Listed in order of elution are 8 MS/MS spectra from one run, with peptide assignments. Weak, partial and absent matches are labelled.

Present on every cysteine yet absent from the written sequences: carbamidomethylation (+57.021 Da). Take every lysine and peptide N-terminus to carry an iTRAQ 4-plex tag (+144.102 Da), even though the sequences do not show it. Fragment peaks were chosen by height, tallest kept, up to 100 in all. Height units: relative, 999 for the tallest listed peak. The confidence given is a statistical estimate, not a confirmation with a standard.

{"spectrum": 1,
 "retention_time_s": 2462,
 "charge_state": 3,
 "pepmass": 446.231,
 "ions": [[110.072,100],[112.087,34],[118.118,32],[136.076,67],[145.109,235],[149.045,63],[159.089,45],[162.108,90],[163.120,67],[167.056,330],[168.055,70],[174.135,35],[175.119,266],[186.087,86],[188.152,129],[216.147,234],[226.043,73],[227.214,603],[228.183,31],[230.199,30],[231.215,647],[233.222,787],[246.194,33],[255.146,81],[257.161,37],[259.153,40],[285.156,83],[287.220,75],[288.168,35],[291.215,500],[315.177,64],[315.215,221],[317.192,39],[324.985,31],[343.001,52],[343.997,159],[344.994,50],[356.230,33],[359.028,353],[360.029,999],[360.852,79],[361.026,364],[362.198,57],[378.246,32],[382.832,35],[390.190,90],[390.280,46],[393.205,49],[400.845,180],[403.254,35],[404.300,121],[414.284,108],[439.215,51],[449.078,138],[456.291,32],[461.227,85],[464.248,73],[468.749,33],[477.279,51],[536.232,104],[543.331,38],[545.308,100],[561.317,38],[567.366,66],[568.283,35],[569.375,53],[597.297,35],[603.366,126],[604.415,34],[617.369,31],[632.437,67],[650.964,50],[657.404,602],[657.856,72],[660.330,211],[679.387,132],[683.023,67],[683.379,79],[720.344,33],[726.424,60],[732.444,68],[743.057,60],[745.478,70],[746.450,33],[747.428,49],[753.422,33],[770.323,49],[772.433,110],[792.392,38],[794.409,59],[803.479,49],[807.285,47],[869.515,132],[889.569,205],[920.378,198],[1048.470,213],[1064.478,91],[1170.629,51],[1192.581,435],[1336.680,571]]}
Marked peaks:
immonium Y 136.076
whole tag 145.109
a1+ 174.135
b2+ 259.153
y1+ 291.215
a3+ 362.198
b3+ 390.190
y2+ 404.300
b4+ 461.227
y3+ 567.366
y9++ 568.283
b7+ 770.323
prec+ 1336.680
Best match: GGMATGEYLK and a sodium ion in place of a proton (+21.982 Da), position not fixed by the fragments (prob. 40%); else something unlisted (prob. 60%)
Measured neutral mass: 1335.671 Da

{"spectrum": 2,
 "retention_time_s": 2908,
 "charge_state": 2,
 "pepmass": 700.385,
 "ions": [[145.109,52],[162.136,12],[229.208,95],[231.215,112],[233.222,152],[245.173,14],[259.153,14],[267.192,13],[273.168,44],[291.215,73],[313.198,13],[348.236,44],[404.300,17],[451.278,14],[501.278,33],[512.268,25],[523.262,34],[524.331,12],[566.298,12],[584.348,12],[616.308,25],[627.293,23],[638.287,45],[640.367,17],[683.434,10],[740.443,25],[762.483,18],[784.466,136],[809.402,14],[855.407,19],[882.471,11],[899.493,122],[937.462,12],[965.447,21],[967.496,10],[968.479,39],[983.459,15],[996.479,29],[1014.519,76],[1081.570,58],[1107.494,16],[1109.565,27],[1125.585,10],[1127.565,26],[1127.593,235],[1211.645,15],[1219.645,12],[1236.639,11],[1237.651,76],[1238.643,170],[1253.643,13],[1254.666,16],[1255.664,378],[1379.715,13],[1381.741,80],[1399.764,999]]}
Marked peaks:
whole tag 145.109
a1+ 245.173
b1+ 273.168
y1+ 291.215
y2+ 404.300
b3+ 501.278
b4+ 638.287
y6+ 762.483
y7-NH3+ 882.471
y7+ 899.493
a8+ 968.479
b8+ 996.479
y8+ 1014.519
b9+ 1109.565
y9+ 1127.593
prec+ 1399.764
Best match: QLDDTVSAIK + a sodium ion in place of a proton (+21.982 Da) (site open) (prob. 90%)
Measured neutral mass: 1398.755 Da

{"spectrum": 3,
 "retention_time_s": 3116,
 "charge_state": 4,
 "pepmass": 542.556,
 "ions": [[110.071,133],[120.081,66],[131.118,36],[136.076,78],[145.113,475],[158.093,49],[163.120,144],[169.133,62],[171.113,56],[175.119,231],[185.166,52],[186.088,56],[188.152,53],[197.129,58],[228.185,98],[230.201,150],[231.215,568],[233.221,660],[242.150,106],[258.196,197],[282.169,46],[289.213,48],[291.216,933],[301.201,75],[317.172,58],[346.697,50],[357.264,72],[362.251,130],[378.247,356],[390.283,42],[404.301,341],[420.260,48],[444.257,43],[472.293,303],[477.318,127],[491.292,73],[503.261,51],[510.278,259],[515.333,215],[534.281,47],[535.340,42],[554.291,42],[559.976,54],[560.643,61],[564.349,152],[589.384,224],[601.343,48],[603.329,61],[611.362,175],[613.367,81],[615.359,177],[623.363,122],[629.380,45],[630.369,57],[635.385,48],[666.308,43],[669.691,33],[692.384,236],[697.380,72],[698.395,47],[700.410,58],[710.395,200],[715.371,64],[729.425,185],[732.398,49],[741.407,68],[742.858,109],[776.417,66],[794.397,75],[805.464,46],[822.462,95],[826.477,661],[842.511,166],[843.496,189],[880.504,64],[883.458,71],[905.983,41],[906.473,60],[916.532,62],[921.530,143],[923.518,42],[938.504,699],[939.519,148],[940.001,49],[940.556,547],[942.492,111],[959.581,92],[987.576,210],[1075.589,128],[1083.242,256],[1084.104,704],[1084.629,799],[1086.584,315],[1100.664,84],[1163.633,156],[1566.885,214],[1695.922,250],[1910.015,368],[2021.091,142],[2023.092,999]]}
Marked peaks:
a1+ 230.201
b1+ 258.196
y1+ 291.216
b2+ 357.264
y2+ 404.301
b3+ 472.293
y3-NH3+ 515.333
y8++ 534.281
y4+ 589.384
b4+ 601.343
b8++ 615.359
int ENKL 629.380
b5-H2O+ 697.380
b5+ 715.371
y13++ 905.983
y7+ 938.504
a6+ 959.581
b6+ 987.576
prec++ 1084.104
b7+ 1100.664
y11+ 1566.885
y12+ 1695.922
y14+ 1910.015
Best match: LVDENKLEPTEGQIK, carrying a sodium ion in place of a proton (+21.982 Da) at an undetermined site (prob. 90%)
Measured neutral mass: 2166.195 Da

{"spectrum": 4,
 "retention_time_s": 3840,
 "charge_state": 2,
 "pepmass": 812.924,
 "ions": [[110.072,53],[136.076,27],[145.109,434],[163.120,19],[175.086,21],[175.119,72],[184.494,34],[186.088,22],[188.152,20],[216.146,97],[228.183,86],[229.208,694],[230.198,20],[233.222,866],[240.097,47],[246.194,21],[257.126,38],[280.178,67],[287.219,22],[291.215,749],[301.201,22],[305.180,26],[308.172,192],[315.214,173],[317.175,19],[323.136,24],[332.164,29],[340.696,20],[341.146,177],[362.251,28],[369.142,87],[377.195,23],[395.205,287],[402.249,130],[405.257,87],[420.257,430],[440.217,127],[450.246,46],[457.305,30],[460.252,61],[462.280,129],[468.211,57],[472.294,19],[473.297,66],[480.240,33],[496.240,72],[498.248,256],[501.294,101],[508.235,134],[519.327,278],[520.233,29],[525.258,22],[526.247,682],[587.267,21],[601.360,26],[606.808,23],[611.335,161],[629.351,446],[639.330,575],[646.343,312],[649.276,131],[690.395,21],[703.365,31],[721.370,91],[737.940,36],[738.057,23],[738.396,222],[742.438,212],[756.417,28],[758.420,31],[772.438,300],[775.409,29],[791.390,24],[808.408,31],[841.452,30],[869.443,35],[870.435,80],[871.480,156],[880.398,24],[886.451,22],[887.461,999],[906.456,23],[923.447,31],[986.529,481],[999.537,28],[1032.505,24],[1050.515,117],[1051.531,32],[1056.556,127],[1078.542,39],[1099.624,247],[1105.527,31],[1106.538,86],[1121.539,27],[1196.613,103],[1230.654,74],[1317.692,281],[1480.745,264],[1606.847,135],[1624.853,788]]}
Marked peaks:
immonium Y 136.076
whole tag 145.109
a1+ 280.178
y1+ 291.215
b1+ 308.172
int SML 332.164
int VN[Ammonia-loss]DG 369.142
b2-H2O+ 377.195
b2+ 395.205
y2-H2O+ 402.249
y2+ 420.257
a3+ 498.248
b3-H2O+ 508.235
y3+ 519.327
b3+ 526.247
a4+ 611.335
b4+ 639.330
b5+ 738.396
y6-H2O+ 772.438
y7-H2O+ 869.443
y7-NH3+ 870.435
y7+ 887.461
y8+ 986.529
a9+ 1078.542
y9+ 1099.624
b9+ 1106.538
y10+ 1230.654
y11+ 1317.692
prec+ 1624.853
Best match: YSMLVN[Ammonia-loss]DGVVEK (prob. 70%); else something unlisted (prob. 30%)
Measured neutral mass: 1623.833 Da

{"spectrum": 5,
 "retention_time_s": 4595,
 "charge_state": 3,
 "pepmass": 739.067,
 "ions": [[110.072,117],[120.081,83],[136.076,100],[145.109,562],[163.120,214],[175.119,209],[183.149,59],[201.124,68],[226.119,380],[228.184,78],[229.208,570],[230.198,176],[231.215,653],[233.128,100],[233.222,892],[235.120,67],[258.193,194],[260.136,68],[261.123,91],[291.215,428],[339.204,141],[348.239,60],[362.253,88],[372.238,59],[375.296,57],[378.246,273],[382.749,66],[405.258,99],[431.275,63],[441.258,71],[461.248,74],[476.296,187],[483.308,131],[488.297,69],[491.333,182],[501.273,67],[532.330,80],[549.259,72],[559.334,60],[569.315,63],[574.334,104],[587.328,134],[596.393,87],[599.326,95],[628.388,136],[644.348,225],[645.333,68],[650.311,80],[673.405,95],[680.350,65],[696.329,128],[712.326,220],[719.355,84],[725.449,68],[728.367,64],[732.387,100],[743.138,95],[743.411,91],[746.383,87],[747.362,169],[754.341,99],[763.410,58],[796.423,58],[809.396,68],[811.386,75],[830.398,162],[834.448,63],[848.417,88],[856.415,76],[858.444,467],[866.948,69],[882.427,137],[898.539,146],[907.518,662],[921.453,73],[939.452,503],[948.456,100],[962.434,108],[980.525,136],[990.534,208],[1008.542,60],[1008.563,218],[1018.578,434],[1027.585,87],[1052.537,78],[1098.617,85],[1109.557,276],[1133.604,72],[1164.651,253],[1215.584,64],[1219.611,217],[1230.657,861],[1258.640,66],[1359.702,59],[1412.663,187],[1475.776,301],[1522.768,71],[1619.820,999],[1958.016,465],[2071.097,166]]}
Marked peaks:
immonium H 110.072
immonium Y 136.076
whole tag 145.109
a1+ 230.198
b1+ 258.193
y1+ 291.215
int PQL 339.204
y2+ 378.246
b3+ 483.308
y3+ 491.333
b4+ 596.393
y4+ 628.388
y11++ 680.350
y5+ 725.449
int PQLPYE 728.367
y14-NH3++ 858.444
y14++ 866.948
y9+ 1133.604
b9+ 1219.611
y10+ 1230.657
y11+ 1359.702
y12+ 1522.768
y13+ 1619.820
y16+ 1958.016
Best match: LPQLPYEPDALSPHLSK, carrying a sodium ion in place of a proton (+21.982 Da) at an undetermined site (prob. 90%)
Measured neutral mass: 2214.179 Da

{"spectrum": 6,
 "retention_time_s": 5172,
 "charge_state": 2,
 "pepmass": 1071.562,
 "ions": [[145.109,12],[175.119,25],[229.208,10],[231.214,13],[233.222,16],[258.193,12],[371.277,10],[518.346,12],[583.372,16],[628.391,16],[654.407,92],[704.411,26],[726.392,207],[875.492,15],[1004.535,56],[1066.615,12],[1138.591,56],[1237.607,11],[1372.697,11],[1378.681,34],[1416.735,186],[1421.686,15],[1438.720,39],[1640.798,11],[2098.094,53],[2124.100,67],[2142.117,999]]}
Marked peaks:
whole tag 145.109
y1+ 175.119
b1+ 258.193
b2+ 371.277
b3+ 518.346
b5+ 726.392
y8+ 875.492
y9+ 1004.535
b9+ 1138.591
y13+ 1416.735
b14+ 1640.798
prec+ 2142.117
Best match: LLFADPTVDESTGQITLR, carrying a sodium ion in place of a proton (+21.982 Da) at an undetermined site (prob. 40%); else something unlisted (prob. 60%)
Measured neutral mass: 2141.109 Da

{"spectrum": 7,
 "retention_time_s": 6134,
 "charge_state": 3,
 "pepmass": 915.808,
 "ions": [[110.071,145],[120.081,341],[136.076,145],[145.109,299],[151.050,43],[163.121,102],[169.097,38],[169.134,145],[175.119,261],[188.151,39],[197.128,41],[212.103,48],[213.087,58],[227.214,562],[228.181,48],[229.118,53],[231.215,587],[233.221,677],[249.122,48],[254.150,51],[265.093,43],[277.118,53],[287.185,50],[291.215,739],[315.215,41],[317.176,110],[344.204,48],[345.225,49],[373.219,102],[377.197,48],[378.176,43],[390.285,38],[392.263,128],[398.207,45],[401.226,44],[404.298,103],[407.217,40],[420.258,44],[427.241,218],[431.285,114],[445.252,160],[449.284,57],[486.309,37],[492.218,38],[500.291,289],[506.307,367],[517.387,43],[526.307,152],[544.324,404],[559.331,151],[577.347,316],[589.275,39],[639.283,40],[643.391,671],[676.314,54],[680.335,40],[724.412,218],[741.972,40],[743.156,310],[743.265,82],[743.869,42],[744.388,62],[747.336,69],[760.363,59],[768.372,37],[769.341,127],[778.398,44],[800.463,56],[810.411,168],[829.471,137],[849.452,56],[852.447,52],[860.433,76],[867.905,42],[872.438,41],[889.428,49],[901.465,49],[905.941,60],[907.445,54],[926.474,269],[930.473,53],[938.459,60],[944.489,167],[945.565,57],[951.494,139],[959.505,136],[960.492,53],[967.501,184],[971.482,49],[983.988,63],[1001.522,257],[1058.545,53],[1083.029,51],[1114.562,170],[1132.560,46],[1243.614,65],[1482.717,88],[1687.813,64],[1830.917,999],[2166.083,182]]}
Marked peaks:
immonium F 120.081
whole tag 145.109
a1+ 188.151
int GPV 254.150
b2+ 287.185
y1+ 291.215
b3+ 344.204
y2+ 392.263
b4-H2O+ 427.241
b4+ 445.252
y3+ 449.284
int PVGVF 500.291
y4+ 506.307
b5-H2O+ 526.307
b5+ 544.324
y5-H2O+ 559.331
y5+ 577.347
b6+ 643.391
y6+ 724.412
b7+ 829.471
b8+ 944.489
y8+ 967.501
b9+ 1001.522
y9+ 1114.562
y10+ 1243.614
Best match: AAGTVVWN[Deamidated]GPVGVFEFDQFAGGTK isolated at M+2 (prob. 90%)
Modifications: deamidation on N8
Formula: C122[13C]6H187N29[15N]2O36
Intensity explained: 41%
Measured neutral mass: 2744.402 Da (M+2 peak)

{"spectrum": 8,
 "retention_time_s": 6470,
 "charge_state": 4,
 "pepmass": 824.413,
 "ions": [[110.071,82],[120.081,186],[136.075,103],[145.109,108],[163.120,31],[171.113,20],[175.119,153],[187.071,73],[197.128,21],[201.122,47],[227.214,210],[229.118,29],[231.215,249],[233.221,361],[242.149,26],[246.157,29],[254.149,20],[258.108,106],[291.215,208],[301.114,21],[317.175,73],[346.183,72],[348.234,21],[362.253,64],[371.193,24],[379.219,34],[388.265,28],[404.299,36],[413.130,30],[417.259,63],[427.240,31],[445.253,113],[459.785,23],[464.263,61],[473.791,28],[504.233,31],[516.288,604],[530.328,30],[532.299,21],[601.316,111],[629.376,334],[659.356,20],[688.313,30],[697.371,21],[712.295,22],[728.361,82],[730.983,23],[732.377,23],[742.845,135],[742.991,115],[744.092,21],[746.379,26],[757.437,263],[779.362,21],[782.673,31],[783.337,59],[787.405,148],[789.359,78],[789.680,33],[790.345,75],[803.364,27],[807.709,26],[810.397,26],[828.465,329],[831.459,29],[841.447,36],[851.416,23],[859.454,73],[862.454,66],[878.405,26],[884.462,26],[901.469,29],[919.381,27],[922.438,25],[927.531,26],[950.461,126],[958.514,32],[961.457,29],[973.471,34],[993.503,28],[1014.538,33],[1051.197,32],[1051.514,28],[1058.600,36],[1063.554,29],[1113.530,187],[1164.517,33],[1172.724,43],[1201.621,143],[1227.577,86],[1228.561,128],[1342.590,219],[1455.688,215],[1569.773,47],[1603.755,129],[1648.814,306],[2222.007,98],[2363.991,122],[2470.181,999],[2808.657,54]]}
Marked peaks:
immonium H 110.071
immonium F 120.081
immonium Y 136.075
whole tag 145.109
int VA 171.113
y1+ 175.119
int GE 187.071
int VE-CO 201.122
int VE 229.118
int LQ 242.149
y2+ 246.157
int DAA 258.108
int ENG 301.114
b2+ 346.183
int IDAA 371.193
a3+ 417.259
b3-H2O+ 427.240
b3+ 445.253
y4+ 464.263
b4+ 516.288
y5+ 601.316
b5+ 629.376
b6+ 757.437
y6+ 787.405
b7+ 828.465
b8+ 927.531
y7+ 950.461
y16-NH3++ 961.457
y8+ 1113.530
y9+ 1228.561
y10+ 1342.590
y11+ 1455.688
y19-NH3+ 2222.007
Best match: NSVALQAVENGEIDAALINN[Deamidated]YYWHAFAR (prob. 50%); else NSVALQAVENGEIDAALIN[Deamidated]NYYWHAFAR (prob. 45%)
These differ only in where the modification sits.
Measured neutral mass: 3293.623 Da

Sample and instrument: Taxonomy: Neisseria gonorrhoeae. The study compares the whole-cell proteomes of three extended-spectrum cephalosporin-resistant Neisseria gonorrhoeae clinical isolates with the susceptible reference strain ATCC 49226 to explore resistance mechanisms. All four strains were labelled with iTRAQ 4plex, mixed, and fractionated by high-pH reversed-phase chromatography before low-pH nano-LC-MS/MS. Experimental condition: material: cells; medium: GC agar; time: 20 h growth; extract: whole-cell lysate, tryptic peptides; itraq channels: reference strain ATCC 49226 (114) and three cephalosporin-resistant clinical isolates (115, 116, 117). Digestion protease: trypsin. MS used: Q Exactive.